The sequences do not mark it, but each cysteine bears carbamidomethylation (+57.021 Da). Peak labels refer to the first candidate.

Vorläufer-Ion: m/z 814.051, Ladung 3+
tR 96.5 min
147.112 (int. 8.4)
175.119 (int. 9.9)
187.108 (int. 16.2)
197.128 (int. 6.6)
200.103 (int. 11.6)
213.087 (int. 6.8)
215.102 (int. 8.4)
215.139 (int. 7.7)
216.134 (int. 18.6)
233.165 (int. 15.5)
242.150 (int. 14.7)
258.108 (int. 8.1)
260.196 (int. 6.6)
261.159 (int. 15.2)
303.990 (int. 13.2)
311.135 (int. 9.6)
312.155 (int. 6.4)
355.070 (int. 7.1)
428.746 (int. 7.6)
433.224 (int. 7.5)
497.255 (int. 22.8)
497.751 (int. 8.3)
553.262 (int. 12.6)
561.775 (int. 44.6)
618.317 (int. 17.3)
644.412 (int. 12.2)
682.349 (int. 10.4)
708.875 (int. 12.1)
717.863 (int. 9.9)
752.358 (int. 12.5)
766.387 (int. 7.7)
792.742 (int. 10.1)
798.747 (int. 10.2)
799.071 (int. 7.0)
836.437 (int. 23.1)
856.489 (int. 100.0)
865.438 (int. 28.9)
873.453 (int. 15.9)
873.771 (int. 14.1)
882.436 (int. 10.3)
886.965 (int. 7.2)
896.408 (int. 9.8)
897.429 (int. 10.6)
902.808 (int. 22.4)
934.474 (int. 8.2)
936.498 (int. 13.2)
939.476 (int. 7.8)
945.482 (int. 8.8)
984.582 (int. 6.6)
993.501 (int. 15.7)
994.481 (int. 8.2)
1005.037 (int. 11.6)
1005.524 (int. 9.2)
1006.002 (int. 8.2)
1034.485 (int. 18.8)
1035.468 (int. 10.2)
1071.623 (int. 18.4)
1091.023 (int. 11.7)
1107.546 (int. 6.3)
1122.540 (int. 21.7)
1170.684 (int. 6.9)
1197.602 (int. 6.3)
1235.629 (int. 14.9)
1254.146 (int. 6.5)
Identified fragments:
- 187.108: a2
- 896.408: y15 2+
- 215.102: b2
- 147.112: y1
- 260.196: y2
Putative IDs:
1) DVSSLFPDVVNCM(ox)QTDNLELK	0.90
Mods: oxidation on M13
Bond coverage: 4 of 20
Source protein: AP-1 complex subunit beta-1 (AP2B1, Q08DS7)
Position in protein: 46-66
Residues whose order the peaks leave open: D1-V2, S3-F6, P7-E19
Further peaks fit a co-eluting peptide: KLHDEEIQELQAQIQEQHVQIDMDVSKPDLTAALR, 5+, precursor 814.62. Ions: y1 175.119, y6 644.412, b6 752.358, y8 856.489, b7 865.438, y9 984.582, b8 993.501, b9 1122.540, y11 1170.684, b10 1235.629

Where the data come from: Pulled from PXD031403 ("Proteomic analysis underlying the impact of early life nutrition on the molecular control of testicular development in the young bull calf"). The specimen is from Bos taurus. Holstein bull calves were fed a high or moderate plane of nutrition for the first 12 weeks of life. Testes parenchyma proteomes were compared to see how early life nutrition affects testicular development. Conditions of this sample: material: testes parenchyma. Digestion protease: trypsin. Mass spectrometer Q Exactive, fragmentation HCD.